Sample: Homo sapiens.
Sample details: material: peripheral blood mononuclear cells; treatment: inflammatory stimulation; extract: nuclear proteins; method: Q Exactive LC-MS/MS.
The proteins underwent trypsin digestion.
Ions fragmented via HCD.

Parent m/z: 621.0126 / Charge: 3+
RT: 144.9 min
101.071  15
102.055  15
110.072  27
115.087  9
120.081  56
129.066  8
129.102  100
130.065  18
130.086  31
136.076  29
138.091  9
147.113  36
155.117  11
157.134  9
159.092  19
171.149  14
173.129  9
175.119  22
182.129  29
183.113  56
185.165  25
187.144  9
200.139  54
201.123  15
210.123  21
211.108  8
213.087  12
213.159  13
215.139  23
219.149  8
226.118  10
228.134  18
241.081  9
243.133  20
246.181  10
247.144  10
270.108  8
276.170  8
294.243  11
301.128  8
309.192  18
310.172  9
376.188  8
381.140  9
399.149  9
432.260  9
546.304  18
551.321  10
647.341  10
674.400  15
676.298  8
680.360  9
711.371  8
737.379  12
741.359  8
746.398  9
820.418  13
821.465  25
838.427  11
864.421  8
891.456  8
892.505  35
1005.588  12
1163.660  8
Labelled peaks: a1 at 101.071; imm. E at 102.055; imm. F at 120.081; y1-18 at 129.102; y1-17 at 130.086; y1 at 147.113; imm. W at 159.092; int(VL-28) at 185.165; int(TI-28) at 187.144; a2 at 200.139; b2-18 at 210.123; b2-17 at 211.108; int(VL) at 213.159; int(TI) at 215.139; b2 at 228.134; int(LE) at 243.133; y2 at 246.181; int(FK) at 276.170; int(NW) at 301.128; b3-18 at 309.192; y3 at 432.260; y4 at 546.304; b5-18 at 551.321; y5 at 674.400; b6-18 at 680.360; y12^2 at 711.371; b7-18 at 737.379; y6 at 821.465; b8-18 at 838.427; y7 at 892.505; y8 at 1005.588; y10 at 1163.660
Peptide matches:
- QVVLEEGTIAFKNWVK: 0.99
Molecular formula: C87H137N21O24 | Theoretical neutral mass: 1860.0145 Da | Cleavages seen: 11 of 15 | Source protein: Platelet glycoprotein 4 (CD36, P16671) | Location: 41-56 | Protein's organism: Homo sapiens | Order not fixed by the main ion series: Q1-V2, V3-L4, G7-T8